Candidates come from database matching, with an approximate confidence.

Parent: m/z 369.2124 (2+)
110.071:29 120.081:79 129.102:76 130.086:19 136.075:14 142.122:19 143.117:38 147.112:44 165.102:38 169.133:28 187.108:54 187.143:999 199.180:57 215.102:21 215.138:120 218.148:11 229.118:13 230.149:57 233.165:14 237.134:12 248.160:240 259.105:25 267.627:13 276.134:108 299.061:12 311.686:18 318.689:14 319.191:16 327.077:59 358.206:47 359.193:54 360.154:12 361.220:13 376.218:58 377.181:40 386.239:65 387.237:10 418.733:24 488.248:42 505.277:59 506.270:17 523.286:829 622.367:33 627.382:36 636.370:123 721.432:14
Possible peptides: {"TLFQTK": "99%"}
Formula: C34H56N8O10 | Explained intensity: 80% | Cleavages seen: 5 of 5 | Source protein: CTP synthase 1 (CTPS1, P17812) | Protein's organism: Homo sapiens
Explained peaks:
110.071 29 ?
120.081 79 immonium F
129.102 76 y1-H2O
130.086 19 y1-NH3
136.075 14 ?
142.122 19 ?
143.117 38 ?
147.112 44 y1
165.102 38 ?
169.133 28 ?
187.108 54 ?
187.143 999 a2
199.180 57 ?
215.102 21 ?
215.138 120 b2
218.148 11 ?
229.118 13 ?
230.149 57 y2-H2O
233.165 14 ?
237.134 12 ?
248.160 240 y2
259.105 25 ?
267.627 13 ?
276.134 108 FQ internal
299.061 12 ?
311.686 18 ?
318.689 14 y5++
319.191 16 ?
327.077 59 ?
358.206 47 y3-H2O
359.193 54 y3-NH3
360.154 12 ?
361.220 13 ?
376.218 58 y3
377.181 40 FQT internal
386.239 65 ?
387.237 10 ?
418.733 24 ?
488.248 42 ?
505.277 59 y4-H2O
506.270 17 ?
523.286 829 y4
622.367 33 ?
627.382 36 ?
636.370 123 y5
721.432 14 ?

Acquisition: Organism(s): Homo sapiens. Proteins were cut into peptides with trypsin. MS2 fragmentation method: HCD.